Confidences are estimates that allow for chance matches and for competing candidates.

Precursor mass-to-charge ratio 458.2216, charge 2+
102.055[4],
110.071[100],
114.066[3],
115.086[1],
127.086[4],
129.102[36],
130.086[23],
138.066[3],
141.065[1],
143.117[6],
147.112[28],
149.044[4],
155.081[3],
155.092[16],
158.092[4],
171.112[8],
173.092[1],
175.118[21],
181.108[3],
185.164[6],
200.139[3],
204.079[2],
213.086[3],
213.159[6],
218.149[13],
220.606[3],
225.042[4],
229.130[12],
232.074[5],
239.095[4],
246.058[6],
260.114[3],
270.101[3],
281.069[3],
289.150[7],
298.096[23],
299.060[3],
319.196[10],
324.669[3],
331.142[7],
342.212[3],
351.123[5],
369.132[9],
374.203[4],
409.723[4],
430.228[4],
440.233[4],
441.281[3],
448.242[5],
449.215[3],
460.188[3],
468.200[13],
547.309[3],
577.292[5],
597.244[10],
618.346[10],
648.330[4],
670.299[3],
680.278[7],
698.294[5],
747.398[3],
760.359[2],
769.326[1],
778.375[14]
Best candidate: HC(+57.02)AVETAK (prob. 99%)
PTMs: carbamidomethylation on C2
Elemental formula: C37H62N12O13S
Theoretical neutral mass: 914.4280 Da
Precursor mass error: +0.7 ppm
Share of listed intensity explained: 71%
Protein's organism: Homo sapiens
Measured neutral mass: 914.429 Da
Stretches of unproven order: none
Fragment ions:
m/z 102.055: imm. E
m/z 110.071: imm. H
m/z 129.102: y1-18
m/z 130.086: y1-17
m/z 143.117: internal AV-28
m/z 147.112: y1
m/z 155.081: internal TA-18
m/z 171.112: internal AV
m/z 173.092: internal TA
m/z 200.139: y2-18
m/z 204.079: internal C(+57.02)A-28
m/z 218.149: y2
m/z 232.074: internal C(+57.02)A
m/z 270.101: a2
m/z 298.096: b2
m/z 319.196: y3
m/z 331.142: internal C(+57.02)AV
m/z 351.123: b3-18
m/z 369.132: b3
m/z 430.228: y4-18
m/z 448.242: y4
m/z 449.215: prec-18^2+
m/z 460.188: internal C(+57.02)AVE
m/z 468.200: b4
m/z 547.309: y5
m/z 597.244: b5
m/z 618.346: y6
m/z 670.299: a6
m/z 680.278: b6-18
m/z 698.294: b6
m/z 760.359: y7-18
m/z 769.326: b7
m/z 778.375: y7

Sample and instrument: Taxon: Homo sapiens. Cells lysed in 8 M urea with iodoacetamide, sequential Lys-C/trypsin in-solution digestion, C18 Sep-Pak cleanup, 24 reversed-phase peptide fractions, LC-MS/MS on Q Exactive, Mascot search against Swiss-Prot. Sample conditions: run type: fraction series; strain: MHCC97H; material: cells; health: hepatocellular carcinoma; method: Q Exactive, data-dependent LC-MS/MS. Fragmentation mode: HCD.